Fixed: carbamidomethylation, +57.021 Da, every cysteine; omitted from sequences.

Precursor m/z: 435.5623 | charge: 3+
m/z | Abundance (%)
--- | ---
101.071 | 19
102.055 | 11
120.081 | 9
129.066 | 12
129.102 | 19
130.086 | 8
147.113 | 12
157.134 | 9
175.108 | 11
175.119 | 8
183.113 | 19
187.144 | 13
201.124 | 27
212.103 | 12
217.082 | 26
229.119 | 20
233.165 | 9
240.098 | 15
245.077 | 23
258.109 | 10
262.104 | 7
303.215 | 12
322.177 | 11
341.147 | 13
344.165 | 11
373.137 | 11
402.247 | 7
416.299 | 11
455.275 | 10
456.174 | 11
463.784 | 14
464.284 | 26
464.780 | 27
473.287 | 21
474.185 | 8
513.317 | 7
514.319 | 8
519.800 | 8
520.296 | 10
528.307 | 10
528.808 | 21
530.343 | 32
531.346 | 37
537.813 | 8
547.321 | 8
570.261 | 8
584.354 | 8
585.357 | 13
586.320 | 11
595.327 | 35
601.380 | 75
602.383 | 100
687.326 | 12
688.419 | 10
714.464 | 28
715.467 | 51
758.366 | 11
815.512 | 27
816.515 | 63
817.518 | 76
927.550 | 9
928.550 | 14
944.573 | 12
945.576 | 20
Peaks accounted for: no ion series assigned
Candidate sequences: unassigned

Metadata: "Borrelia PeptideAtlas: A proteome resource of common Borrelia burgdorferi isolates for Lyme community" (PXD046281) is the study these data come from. Taxon: Borreliella burgdorferi. Recorded for this sample: run type: fraction series; strain: B31-5A4; extract: total proteome, high pH reversed-phase fractionation; fraction: fraction 1.